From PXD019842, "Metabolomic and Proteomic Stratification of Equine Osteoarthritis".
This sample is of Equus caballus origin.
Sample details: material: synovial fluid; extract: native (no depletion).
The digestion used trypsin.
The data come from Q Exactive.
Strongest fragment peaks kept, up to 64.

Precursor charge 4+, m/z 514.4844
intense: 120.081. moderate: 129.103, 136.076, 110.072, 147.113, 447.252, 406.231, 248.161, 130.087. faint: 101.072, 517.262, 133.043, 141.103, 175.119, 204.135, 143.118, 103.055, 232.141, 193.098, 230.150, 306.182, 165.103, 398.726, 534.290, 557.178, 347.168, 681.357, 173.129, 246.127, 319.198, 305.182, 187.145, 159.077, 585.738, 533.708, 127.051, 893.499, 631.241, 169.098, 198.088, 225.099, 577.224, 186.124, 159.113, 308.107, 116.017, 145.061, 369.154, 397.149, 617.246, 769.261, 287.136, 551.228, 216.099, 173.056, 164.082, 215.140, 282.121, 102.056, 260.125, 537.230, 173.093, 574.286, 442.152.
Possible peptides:
#1 NGSHC[+57.0215]PDK[+58.0055]FC[+57.0215]LFQSATK, probability 0.50
#2 [+58.0055]-NGSHC[+57.0215]PDKFC[+57.0215]LFQSATK, probability 0.15
Annotated peaks under the best match: 101.072 -> imm(Q), 110.072 -> imm(H), 120.081 -> imm(F), 127.051 -> int GS-H2O, 129.103 -> y1-H2O, 130.087 -> y1-NH3, 133.043 -> imm(C(cam)), 145.061 -> int GS, 147.113 -> y1, 159.077 -> int SA, 173.093 -> int AT, 198.088 -> int QS-H2O, 216.099 -> int QS, 225.099 -> int SH, 230.150 -> y2-H2O, 248.161 -> y2, 260.125 -> int SAT, 282.121 -> int GSH, 287.136 -> int QSA, 308.107 -> int FC[+57.0215], 319.198 -> y3, 406.231 -> y4, 442.152 -> int GSHC[+57.0215], 517.262 -> y5-NH3, 534.290 -> y5, 551.228 -> b9 2+, 631.241 -> b10 2+, 681.357 -> y6